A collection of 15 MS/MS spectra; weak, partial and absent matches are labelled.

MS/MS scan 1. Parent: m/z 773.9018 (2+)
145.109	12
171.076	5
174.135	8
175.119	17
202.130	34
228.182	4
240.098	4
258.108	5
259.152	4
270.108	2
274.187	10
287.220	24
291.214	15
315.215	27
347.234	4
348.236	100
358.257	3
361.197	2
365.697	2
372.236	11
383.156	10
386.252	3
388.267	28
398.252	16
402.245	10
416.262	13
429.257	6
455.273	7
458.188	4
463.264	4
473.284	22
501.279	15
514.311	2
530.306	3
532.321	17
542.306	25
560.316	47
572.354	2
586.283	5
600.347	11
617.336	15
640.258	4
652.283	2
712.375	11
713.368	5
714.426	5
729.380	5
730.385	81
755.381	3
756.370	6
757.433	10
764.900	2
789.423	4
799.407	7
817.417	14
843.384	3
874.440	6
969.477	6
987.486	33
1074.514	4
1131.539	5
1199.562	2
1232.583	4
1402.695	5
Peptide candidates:
* [+144.1021]-GLTGSP[+15.9949]GSP[+15.9949]GPDGK[+144.1021] [65%]
* anything else [35%]
Fragment annotation:
| m/z | ion |
|---|---|
| 291.214 | y1+ +K[+144.1021] |
| 348.236 | y2+ +G |
| 463.264 | y3+ +D |
| 617.336 | y5+ +GP |
| 874.440 | y8+ +GSP[+15.9949] |
| 1074.514 | y10+ +SP[+15.9949] |
| 1131.539 | y11+ +G |
| 1232.583 | y12+ +T |
| 202.130 | b1+ +[+144.1021]-G |
| 315.215 | b2+ +L |
| 416.262 | b3+ +T |
| 473.284 | b4+ +G |
| 560.316 | b5+ +S |
| 730.385 | b7+ +P[+15.9949]G |
| 817.417 | b8+ +S |
| 987.486 | b10+ +P[+15.9949]G |
| 1199.562 | b12+ +PD |
| 274.187 | y1-NH3+ |
| 398.252 | b3-H2O+ |
| 455.273 | b4-H2O+ |
| 542.306 | b5-H2O+ |
| 712.375 | b7-H2O+ |
| 799.407 | b8-H2O+ |
| 969.477 | b10-H2O+ |
| 174.135 | a1+ |
| 287.220 | a2+ |
| 388.267 | a3+ |
| 532.321 | a5+ |
| 789.423 | a8+ |
| 764.900 | parent-H2O++ |
| 171.076 | int. P[+15.9949]G |
| 240.098 | int. GSP[+15.9949]-H2O |
| 258.108 | int. GSP[+15.9949] |
| 270.108 | int. GPD |
| 383.156 | int. P[+15.9949]GPD |
| 145.109 | cleaved tag |

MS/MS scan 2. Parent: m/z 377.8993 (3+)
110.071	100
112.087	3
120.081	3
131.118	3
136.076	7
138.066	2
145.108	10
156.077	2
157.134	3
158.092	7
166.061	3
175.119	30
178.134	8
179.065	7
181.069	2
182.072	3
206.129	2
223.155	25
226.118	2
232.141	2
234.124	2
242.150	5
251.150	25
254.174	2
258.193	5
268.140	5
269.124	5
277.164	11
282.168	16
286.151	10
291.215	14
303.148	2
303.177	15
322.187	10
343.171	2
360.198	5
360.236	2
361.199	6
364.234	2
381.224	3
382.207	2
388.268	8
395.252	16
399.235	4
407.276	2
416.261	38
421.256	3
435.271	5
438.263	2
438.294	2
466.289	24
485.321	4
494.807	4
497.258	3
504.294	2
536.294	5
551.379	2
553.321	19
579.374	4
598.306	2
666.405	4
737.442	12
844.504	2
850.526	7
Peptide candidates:
* [+144.1021]-HLAIHLQR [99%]
Fragment annotation:
| m/z | ion |
|---|---|
| 175.119 | y1+ +R |
| 303.177 | y2+ +Q |
| 416.261 | y3+ +L |
| 553.321 | y4+ +H |
| 277.164 | y4++ |
| 666.405 | y5+ +I |
| 737.442 | y6+ +A |
| 850.526 | y7+ +L |
| 282.168 | b1+ +[+144.1021]-H |
| 395.252 | b2+ +L |
| 466.289 | b3+ +A |
| 579.374 | b4+ +I |
| 158.092 | y1-NH3+ |
| 286.151 | y2-NH3+ |
| 399.235 | y3-NH3+ |
| 536.294 | y4-NH3+ |
| 254.174 | a1+ |
| 438.294 | a3+ |
| 551.379 | a4+ |
| 223.155 | int. IH-CO |
| 242.150 | int. LQ |
| 251.150 | int. IH |
| 322.187 | int. AIH |
| 364.234 | int. IHL |
| 435.271 | int. LAIH |
| 110.071 | imm(H) |
| 112.087 | imm(R-NH3) |
| 145.108 | cleaved tag |

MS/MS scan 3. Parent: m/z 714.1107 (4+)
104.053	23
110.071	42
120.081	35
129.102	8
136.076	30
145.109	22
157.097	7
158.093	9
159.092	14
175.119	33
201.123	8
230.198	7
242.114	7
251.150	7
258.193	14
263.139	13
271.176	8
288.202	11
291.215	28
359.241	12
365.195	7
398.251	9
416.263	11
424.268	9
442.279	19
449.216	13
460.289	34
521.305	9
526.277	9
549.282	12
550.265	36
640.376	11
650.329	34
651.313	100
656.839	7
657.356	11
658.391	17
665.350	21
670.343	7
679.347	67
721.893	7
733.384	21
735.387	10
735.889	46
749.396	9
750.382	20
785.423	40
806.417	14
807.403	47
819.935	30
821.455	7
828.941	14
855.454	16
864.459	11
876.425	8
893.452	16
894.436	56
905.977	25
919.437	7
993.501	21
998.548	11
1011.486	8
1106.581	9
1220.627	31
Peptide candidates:
* [+144.1021]-LTTPTYGDLNHLVSATMSGVTTC[+57.0215]LR with an M+1 precursor [40%]
* anything else [60%]
Fragment annotation:
| m/z | ion |
|---|---|
| 175.119 | y1+ +R |
| 288.202 | y2+ +L |
| 549.282 | y4+ +TC[+57.0215] |
| 650.329 | y5+ +T |
| 749.396 | y6+ +V |
| 806.417 | y7+ +G |
| 893.452 | y8+ +S |
| 258.193 | b1+ +[+144.1021]-L |
| 359.241 | b2+ +T |
| 460.289 | b3+ +T |
| 658.391 | b5+ +PT |
| 821.455 | b6+ +Y |
| 993.501 | b8+ +GD |
| 1106.581 | b9+ +L |
| 1220.627 | b10+ +N |
| 679.347 | b11++ +H |
| 735.889 | b12++ +L |
| 785.423 | b13++ +V |
| 828.941 | b14++ +S |
| 864.459 | b15++ +A |
| 158.093 | y1-NH3+ |
| 271.176 | y2-NH3+ |
| 876.425 | y8-NH3+ |
| 442.279 | b3-H2O+ |
| 640.376 | b5-H2O+ |
| 670.343 | b11-H2O++ |
| 819.935 | b14-H2O++ |
| 855.454 | b15-H2O++ |
| 905.977 | b16-H2O++ |
| 230.198 | a1+ |
| 129.102 | int. GV-CO |
| 157.097 | int. GV |
| 201.123 | int. VT |
| 251.150 | int. HL |
| 365.195 | int. LNH |
| 104.053 | imm(M) |
| 110.071 | imm(H) |
| 136.076 | imm(Y) |
| 145.109 | cleaved tag |

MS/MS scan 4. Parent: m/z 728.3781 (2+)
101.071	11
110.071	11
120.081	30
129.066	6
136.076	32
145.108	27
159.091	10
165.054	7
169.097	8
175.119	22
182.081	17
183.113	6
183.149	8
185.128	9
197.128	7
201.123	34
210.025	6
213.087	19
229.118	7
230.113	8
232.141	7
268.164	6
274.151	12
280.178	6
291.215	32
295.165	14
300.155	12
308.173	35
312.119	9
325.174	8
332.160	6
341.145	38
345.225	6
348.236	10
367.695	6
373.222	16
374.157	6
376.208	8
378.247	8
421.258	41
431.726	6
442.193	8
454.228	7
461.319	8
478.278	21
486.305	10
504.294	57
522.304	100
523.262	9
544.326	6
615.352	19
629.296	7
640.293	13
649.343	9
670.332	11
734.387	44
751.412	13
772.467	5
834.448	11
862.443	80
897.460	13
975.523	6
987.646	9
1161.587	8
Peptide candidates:
* [+144.1021]-YITPDQLADLY [99%]
Fragment annotation:
| m/z | ion |
|---|---|
| 182.081 | y1+ +Y |
| 295.165 | y2+ +L |
| 308.173 | b1+ +[+144.1021]-Y |
| 421.258 | b2+ +I |
| 522.304 | b3+ +T |
| 734.387 | b5+ +PD |
| 862.443 | b6+ +Q |
| 975.523 | b7+ +L |
| 1161.587 | b9+ +AD |
| 504.294 | b3-H2O+ |
| 280.178 | a1+ |
| 834.448 | a6+ |
| 185.128 | int. LA |
| 201.123 | int. DL-CO |
| 213.087 | int. PD |
| 229.118 | int. DL |
| 300.155 | int. LAD |
| 341.145 | int. PDQ |
| 442.193 | int. TPDQ |
| 454.228 | int. PDQL |
| 640.293 | int. PDQLAD |
| 101.071 | imm(Q) |
| 136.076 | imm(Y) |
| 145.108 | cleaved tag |

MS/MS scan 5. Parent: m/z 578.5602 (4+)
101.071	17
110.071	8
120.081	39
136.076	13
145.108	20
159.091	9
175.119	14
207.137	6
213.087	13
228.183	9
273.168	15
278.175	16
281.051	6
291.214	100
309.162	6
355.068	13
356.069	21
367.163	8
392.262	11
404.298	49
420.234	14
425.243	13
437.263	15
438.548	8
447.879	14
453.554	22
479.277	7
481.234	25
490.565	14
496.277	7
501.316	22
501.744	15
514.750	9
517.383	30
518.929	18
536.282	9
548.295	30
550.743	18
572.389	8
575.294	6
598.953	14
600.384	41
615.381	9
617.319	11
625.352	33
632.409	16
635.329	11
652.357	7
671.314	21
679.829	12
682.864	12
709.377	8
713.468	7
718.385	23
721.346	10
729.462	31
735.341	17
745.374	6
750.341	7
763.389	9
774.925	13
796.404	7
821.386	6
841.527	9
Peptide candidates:
* [+144.1021]-QFQSQLADLQQLPDILK[+144.1021] with a calcium ion in place of two protons (+37.947 Da) (unlocalised) [90%]
Fragment annotation:
| m/z | ion |
|---|---|
| 291.214 | y1+ +K[+144.1021] |
| 404.298 | y2+ +L |
| 517.383 | y3+ +I |
| 632.409 | y4+ +D |
| 729.462 | y5+ +P |
| 682.864 | y10++ |
| 718.385 | y11++ +A |
| 774.925 | y12++ +L |
| 273.168 | b1+ +[+144.1021]-Q |
| 420.234 | b2+ +F |
| 548.295 | b3+ +Q |
| 635.329 | b4+ +S |
| 763.389 | b5+ +Q |
| 615.381 | y4-NH3+ |
| 709.377 | y11-H2O++ |
| 617.319 | b4-H2O+ |
| 745.374 | b5-H2O+ |
| 213.087 | int. PD |
| 101.071 | imm(Q) |
| 120.081 | imm(F) |
| 145.108 | cleaved tag |

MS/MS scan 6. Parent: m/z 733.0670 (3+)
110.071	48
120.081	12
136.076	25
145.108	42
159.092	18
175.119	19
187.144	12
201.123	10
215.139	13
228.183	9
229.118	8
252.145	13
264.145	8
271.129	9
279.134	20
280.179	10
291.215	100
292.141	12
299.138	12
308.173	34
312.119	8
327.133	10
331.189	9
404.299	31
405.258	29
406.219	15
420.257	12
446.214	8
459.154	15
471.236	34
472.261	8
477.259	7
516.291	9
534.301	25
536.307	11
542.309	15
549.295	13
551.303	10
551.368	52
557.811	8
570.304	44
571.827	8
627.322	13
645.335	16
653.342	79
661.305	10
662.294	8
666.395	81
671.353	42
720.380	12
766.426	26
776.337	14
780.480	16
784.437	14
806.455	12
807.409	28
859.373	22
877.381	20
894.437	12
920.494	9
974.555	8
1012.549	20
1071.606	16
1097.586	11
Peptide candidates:
* [+144.1021]-YYVTIIDAPGHR[+0.9840]DFIK[+144.1021] [90%]
Fragment annotation:
| m/z | ion |
|---|---|
| 291.215 | y1+ +K[+144.1021] |
| 404.299 | y2+ +I |
| 551.368 | y3+ +F |
| 666.395 | y4+ +D |
| 557.811 | y8++ |
| 308.173 | b1+ +[+144.1021]-Y |
| 471.236 | b2+ +Y |
| 570.304 | b3+ +V |
| 671.353 | b4+ +T |
| 784.437 | b5+ +I |
| 1012.549 | b7+ +ID |
| 806.455 | y5-NH3+ |
| 472.261 | y6-NH3++ |
| 1097.586 | y8-NH3+ |
| 549.295 | y8-NH3++ |
| 653.342 | b4-H2O+ |
| 766.426 | b5-H2O+ |
| 280.179 | a1+ |
| 542.309 | a3+ |
| 187.144 | int. TI-CO |
| 201.123 | int. VT |
| 215.139 | int. TI |
| 229.118 | int. ID |
| 292.141 | int. PGH |
| 110.071 | imm(H) |
| 120.081 | imm(F) |
| 136.076 | imm(Y) |
| 145.108 | cleaved tag |

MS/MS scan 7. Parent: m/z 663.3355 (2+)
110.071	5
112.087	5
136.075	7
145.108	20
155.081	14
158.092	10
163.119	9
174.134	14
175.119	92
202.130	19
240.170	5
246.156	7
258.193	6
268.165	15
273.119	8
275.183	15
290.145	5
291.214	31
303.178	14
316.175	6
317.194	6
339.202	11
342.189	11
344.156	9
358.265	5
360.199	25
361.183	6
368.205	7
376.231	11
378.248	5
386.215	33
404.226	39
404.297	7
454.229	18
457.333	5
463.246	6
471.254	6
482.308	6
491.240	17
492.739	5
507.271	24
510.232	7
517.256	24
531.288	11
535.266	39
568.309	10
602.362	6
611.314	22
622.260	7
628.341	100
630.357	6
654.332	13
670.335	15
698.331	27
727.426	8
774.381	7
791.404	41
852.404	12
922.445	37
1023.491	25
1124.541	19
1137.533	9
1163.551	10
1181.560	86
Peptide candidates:
* [+144.1021]-GTTMYPGIADR [50%]
* [+144.1021]-GTTMYPGLADR [50%]
The I/L forms fit the peaks equally well.
Fragment annotation, taking the likeliest candidate:
| m/z | ion |
|---|---|
| 175.119 | y1+ +R |
| 290.145 | y2+ +D |
| 361.183 | y3+ +A |
| 531.288 | y5+ +GI |
| 628.341 | y6+ +P |
| 791.404 | y7+ +Y |
| 922.445 | y8+ +M |
| 1023.491 | y9+ +T |
| 1124.541 | y10+ +T |
| 202.130 | b1+ +[+144.1021]-G |
| 303.178 | b2+ +T |
| 404.226 | b3+ +T |
| 535.266 | b4+ +M |
| 698.331 | b5+ +Y |
| 852.404 | b7+ +PG |
| 158.092 | y1-NH3+ |
| 273.119 | y2-NH3+ |
| 344.156 | y3-NH3+ |
| 611.314 | y6-NH3+ |
| 774.381 | y7-NH3+ |
| 386.215 | b3-H2O+ |
| 517.256 | b4-H2O+ |
| 174.134 | a1+ |
| 275.183 | a2+ |
| 376.231 | a3+ |
| 507.271 | a4+ |
| 670.335 | a5+ |
| 654.332 | parent-H2O++ |
| 155.081 | int. PG |
| 268.165 | int. PGI |
| 339.202 | int. PGIA |
| 454.229 | int. PGIAD |
| 112.087 | imm(R-NH3) |
| 136.075 | imm(Y) |
| 145.108 | cleaved tag |

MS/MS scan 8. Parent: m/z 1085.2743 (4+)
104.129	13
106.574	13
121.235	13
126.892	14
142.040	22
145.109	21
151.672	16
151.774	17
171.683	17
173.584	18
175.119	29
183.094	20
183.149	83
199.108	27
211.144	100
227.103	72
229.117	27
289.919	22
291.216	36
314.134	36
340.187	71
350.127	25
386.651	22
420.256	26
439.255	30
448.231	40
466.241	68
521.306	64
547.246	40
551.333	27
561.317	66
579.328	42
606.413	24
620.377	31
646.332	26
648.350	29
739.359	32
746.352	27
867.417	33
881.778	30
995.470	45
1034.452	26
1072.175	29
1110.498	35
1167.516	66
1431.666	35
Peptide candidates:
* [+144.1021]-YASIC[+57.0215]QQN[+0.9840]GIVPIVEPEILPDGDHDLSC[+57.0215]C[+57.0215]QYVTEK[+144.1021] with an M+1 precursor [90%]
Fragment annotation:
| m/z | ion |
|---|---|
| 291.216 | y1+ +K[+144.1021] |
| 420.256 | y2+ +E |
| 521.306 | y3+ +T |
| 620.377 | y4+ +V |
| 1431.666 | y10+ |
| 1034.452 | y16++ |
| 466.241 | b3+ +[+144.1021]-YAS |
| 579.328 | b4+ +I |
| 739.359 | b5+ +C[+57.0215] |
| 867.417 | b6+ +Q |
| 995.470 | b7+ +Q |
| 1110.498 | b8+ +N[+0.9840] |
| 1167.516 | b9+ +G |
| 448.231 | b3-H2O+ |
| 561.317 | b4-H2O+ |
| 551.333 | a4+ |
| 183.149 | int. PI-CO |
| 199.108 | int. EP-CO |
| 211.144 | int. PI |
| 227.103 | int. EP |
| 229.117 | int. VE |
| 340.187 | int. PEI |
| 439.255 | int. PIVE |
| 145.109 | cleaved tag |

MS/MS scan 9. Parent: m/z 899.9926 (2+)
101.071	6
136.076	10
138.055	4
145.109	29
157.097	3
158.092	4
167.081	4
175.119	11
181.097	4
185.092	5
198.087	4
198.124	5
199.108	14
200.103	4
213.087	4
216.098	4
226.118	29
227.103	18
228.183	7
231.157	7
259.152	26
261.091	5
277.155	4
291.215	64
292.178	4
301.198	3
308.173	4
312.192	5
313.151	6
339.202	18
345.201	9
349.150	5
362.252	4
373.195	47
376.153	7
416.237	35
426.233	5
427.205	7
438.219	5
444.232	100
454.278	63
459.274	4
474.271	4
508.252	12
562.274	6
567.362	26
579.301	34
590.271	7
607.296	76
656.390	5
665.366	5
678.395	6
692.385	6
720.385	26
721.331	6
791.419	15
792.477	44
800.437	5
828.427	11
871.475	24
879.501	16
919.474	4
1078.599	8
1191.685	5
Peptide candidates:
* [+144.1021]-NNAYLAQSPQLYK[+144.1021] with an M+1 precursor [99%]
Fragment annotation:
| m/z | ion |
|---|---|
| 291.215 | y1+ +K[+144.1021] |
| 454.278 | y2+ +Y |
| 567.362 | y3+ +L |
| 792.477 | y5+ +PQ |
| 879.501 | y6+ +S |
| 1078.599 | y8+ +AQ |
| 1191.685 | y9+ +L |
| 259.152 | b1+ +[+144.1021]-N |
| 373.195 | b2+ +N |
| 444.232 | b3+ +A |
| 607.296 | b4+ +Y |
| 720.385 | b5+ +L |
| 791.419 | b6+ +A |
| 919.474 | b7+ +Q |
| 678.395 | y4-NH3+ |
| 427.205 | b3-NH3+ |
| 590.271 | b4-NH3+ |
| 231.157 | a1+ |
| 345.201 | a2+ |
| 416.237 | a3+ |
| 579.301 | a4+ |
| 692.385 | a5+ |
| 157.097 | int. SP-CO |
| 167.081 | int. SP-H2O |
| 185.092 | int. SP |
| 198.087 | int. QS-H2O |
| 198.124 | int. PQ-CO |
| 200.103 | int. AQ |
| 216.098 | int. QS |
| 226.118 | int. PQ |
| 277.155 | int. YL |
| 313.151 | int. QSP |
| 339.202 | int. PQL |
| 349.150 | int. NAY |
| 426.233 | int. SPQL |
| 101.071 | imm(Q) |
| 136.076 | imm(Y) |
| 145.109 | cleaved tag |

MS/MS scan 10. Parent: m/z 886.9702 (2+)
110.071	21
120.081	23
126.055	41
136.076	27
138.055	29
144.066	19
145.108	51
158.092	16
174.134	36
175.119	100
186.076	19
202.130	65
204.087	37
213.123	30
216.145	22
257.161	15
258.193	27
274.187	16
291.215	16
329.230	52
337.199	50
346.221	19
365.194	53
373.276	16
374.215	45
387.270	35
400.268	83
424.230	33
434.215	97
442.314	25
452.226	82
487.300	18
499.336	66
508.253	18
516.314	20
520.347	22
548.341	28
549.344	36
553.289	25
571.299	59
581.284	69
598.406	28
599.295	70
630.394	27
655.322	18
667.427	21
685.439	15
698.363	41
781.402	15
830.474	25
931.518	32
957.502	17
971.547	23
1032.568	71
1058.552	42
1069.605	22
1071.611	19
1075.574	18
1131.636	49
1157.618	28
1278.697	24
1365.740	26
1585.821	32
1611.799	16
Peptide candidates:
* [+144.1021]-GYSFVTTAER[+0.9840]EIVR [60%]
* anything else [40%]
Fragment annotation:
| m/z | ion |
|---|---|
| 175.119 | y1+ +R |
| 274.187 | y2+ +V |
| 387.270 | y3+ +I |
| 516.314 | y4+ +E |
| 1075.574 | y9+ |
| 202.130 | b1+ +[+144.1021]-G |
| 365.194 | b2+ +Y |
| 452.226 | b3+ +S |
| 599.295 | b4+ +F |
| 698.363 | b5+ +V |
| 158.092 | y1-NH3+ |
| 257.161 | y2-NH3+ |
| 957.502 | y8-NH3+ |
| 1058.552 | y9-NH3+ |
| 1157.618 | y10-NH3+ |
| 434.215 | b3-H2O+ |
| 581.284 | b4-H2O+ |
| 781.402 | b6-H2O+ |
| 174.134 | a1+ |
| 337.199 | a2+ |
| 424.230 | a3+ |
| 571.299 | a4+ |
| 120.081 | imm(F) |
| 136.076 | imm(Y) |
| 145.108 | cleaved tag |

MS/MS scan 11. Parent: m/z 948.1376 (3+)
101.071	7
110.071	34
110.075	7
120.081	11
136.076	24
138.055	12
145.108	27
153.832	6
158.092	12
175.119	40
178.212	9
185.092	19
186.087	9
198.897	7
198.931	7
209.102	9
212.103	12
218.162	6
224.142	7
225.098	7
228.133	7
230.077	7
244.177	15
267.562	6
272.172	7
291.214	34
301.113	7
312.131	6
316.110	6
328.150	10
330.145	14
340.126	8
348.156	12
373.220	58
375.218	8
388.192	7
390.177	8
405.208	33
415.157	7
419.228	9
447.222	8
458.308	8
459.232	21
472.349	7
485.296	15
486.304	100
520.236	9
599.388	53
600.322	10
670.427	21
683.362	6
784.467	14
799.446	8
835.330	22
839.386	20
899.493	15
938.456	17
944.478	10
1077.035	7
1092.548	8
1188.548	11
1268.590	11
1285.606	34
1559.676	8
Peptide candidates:
* [+144.1021]-VEIIANDQGN[+0.9840]RTTPSYVAFTDTER [60%]
* [+144.1021]-VEIIANDQGNRTTPSYVAFTDTER with an M+1 precursor [15%]
* [+144.1021]-VEIIANDQ[+0.9840]GNRTTPSYVAFTDTER [15%]
The 1 Da shift has two readings: isotope or deamidation.
Fragment annotation, taking the likeliest candidate:
| m/z | ion |
|---|---|
| 175.119 | y1+ +R |
| 405.208 | y3+ +TE |
| 520.236 | y4+ +D |
| 839.386 | y7+ +AFT |
| 938.456 | y8+ +V |
| 1188.548 | y10+ +SY |
| 1285.606 | y11+ +P |
| 244.177 | b1+ +[+144.1021]-V |
| 373.220 | b2+ +E |
| 486.304 | b3+ +I |
| 599.388 | b4+ +I |
| 670.427 | b5+ +A |
| 784.467 | b6+ +N |
| 899.493 | b7+ +D |
| 158.092 | y1-NH3+ |
| 458.308 | a3+ |
| 185.092 | int. PS |
| 186.087 | int. AN |
| 230.077 | int. ND |
| 301.113 | int. AND |
| 330.145 | int. PSY-H2O |
| 348.156 | int. PSY |
| 415.157 | int. NDQG |
| 419.228 | int. VAFT |
| 447.222 | int. PSYV |
| 101.071 | imm(Q) |
| 120.081 | imm(F) |
| 136.076 | imm(Y) |
| 145.108 | cleaved tag |

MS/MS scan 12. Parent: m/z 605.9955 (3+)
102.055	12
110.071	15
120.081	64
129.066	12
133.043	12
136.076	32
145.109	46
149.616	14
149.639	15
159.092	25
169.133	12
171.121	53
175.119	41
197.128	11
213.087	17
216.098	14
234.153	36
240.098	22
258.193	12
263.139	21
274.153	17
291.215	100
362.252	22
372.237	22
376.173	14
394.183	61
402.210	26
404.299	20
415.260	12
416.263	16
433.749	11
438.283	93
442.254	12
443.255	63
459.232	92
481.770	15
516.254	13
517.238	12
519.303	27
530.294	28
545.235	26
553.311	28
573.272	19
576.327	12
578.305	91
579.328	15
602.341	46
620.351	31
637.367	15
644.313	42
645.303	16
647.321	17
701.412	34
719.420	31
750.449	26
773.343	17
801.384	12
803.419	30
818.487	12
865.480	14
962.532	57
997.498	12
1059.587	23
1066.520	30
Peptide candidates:
* [+144.1021]-AAN[+0.9840]NGALPPDLSYIVR [80%]
* [+144.1021]-AANN[+0.9840]GALPPDLSYIVR [15%]
The doubt is over which residue is modified.
Fragment annotation, taking the likeliest candidate:
| m/z | ion |
|---|---|
| 175.119 | y1+ +R |
| 637.367 | y5+ |
| 750.449 | y6+ +L |
| 865.480 | y7+ +D |
| 962.532 | y8+ +P |
| 481.770 | y8++ |
| 1059.587 | y9+ +P |
| 530.294 | y9++ |
| 402.210 | b3+ +[+144.1021]-AAN[+0.9840] |
| 516.254 | b4+ +N |
| 573.272 | b5+ +G |
| 644.313 | b6+ +A |
| 1066.520 | b10+ |
| 136.076 | imm(Y) |
| 145.109 | cleaved tag |

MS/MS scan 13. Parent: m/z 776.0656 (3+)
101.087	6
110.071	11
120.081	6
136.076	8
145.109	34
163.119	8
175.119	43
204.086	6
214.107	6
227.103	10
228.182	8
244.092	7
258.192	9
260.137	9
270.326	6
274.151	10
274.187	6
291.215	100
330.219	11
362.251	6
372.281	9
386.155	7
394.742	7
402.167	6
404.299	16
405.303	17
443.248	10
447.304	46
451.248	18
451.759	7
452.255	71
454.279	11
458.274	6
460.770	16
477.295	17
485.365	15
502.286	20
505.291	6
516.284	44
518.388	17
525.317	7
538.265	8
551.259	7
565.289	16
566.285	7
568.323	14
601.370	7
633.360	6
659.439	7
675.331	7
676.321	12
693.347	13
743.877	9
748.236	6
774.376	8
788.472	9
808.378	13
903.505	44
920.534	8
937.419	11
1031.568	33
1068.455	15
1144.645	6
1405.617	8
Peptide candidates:
* [+144.1021]-K[+144.1021]LEEDQIIMEDQNC[+57.0215]K[+144.1021] with an M+1 precursor [99%]
Fragment annotation:
| m/z | ion |
|---|---|
| 291.215 | y1+ +K[+144.1021] |
| 451.248 | y2+ +C[+57.0215] |
| 565.289 | y3+ +N |
| 693.347 | y4+ +Q |
| 808.378 | y5+ +D |
| 937.419 | y6+ +E |
| 1068.455 | y7+ +M |
| 659.439 | b3+ +[+144.1021]-K[+144.1021]LE |
| 330.219 | b3++ |
| 788.472 | b4+ +E |
| 394.742 | b4++ |
| 903.505 | b5+ +D |
| 452.255 | b5++ |
| 1031.568 | b6+ +Q |
| 516.284 | b6++ |
| 1144.645 | b7+ +I |
| 274.187 | y1-NH3+ |
| 676.321 | y4-NH3+ |
| 443.248 | b5-H2O++ |
| 244.092 | int. DQ |
| 145.109 | cleaved tag |

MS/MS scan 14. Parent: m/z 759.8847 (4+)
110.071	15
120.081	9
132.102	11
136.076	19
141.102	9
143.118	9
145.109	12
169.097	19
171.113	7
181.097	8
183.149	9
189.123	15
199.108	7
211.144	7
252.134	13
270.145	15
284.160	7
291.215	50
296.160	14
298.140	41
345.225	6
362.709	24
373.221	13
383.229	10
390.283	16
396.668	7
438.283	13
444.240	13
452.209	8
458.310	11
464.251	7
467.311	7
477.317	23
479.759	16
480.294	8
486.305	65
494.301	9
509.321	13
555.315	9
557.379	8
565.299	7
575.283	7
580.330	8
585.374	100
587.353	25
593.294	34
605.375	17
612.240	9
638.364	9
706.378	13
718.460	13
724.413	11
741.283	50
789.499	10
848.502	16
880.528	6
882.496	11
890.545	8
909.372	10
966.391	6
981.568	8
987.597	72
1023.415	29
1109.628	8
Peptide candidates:
* [+144.1021]-FC[+57.0215]C[+57.0215]EPAGGLTSLTEPPK[+144.1021]GPGFGVQAGL with an M+1 precursor [85%]
* anything else [15%]
Fragment annotation:
| m/z | ion |
|---|---|
| 132.102 | y1+ +L |
| 189.123 | y2+ +G |
| 452.209 | b2+ +[+144.1021]-FC[+57.0215] |
| 612.240 | b3+ +C[+57.0215] |
| 741.283 | b4+ +E |
| 909.372 | b6+ +PA |
| 966.391 | b7+ +G |
| 1023.415 | b8+ +G |
| 171.113 | y2-H2O+ |
| 120.081 | imm(F) |
| 145.109 | cleaved tag |

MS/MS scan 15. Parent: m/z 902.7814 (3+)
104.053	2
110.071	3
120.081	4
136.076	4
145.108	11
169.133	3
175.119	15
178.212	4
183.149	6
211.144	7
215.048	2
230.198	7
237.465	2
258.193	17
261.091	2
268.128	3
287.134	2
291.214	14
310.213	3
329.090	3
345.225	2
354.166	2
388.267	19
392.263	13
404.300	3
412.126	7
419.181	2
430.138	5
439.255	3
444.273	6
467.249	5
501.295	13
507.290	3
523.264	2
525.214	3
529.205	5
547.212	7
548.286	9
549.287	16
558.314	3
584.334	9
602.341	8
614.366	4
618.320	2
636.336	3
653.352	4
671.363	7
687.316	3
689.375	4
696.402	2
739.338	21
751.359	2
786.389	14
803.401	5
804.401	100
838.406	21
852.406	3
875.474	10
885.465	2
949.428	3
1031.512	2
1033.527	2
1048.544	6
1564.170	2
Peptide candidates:
* [+144.1021]-TYNTDVPLVLMNSFNTDEDTK[+144.1021] with an M+1 precursor [95%]
Fragment annotation:
| m/z | ion |
|---|---|
| 291.214 | y1+ +K[+144.1021] |
| 392.263 | y2+ +T |
| 507.290 | y3+ +D |
| 636.336 | y4+ +E |
| 751.359 | y5+ +D |
| 852.406 | y6+ +T |
| 523.264 | b3+ +[+144.1021]-TYN |
| 739.338 | b5+ +TD |
| 838.406 | b6+ +V |
| 1048.544 | b8+ +PL |
| 618.320 | y4-H2O+ |
| 949.428 | y7-NH3+ |
| 1031.512 | b8-NH3+ |
| 310.213 | int. VPL |
| 104.053 | imm(M) |
| 120.081 | imm(F) |
| 136.076 | imm(Y) |
| 145.108 | cleaved tag |

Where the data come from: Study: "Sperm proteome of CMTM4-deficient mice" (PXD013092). The analysed material came from Mus musculus. Experimental condition: material: sperm; itraq mix: Cmtm4 knockout and wild type. Protein cleavage by trypsin. Instrument for these spectra: Q Exactive.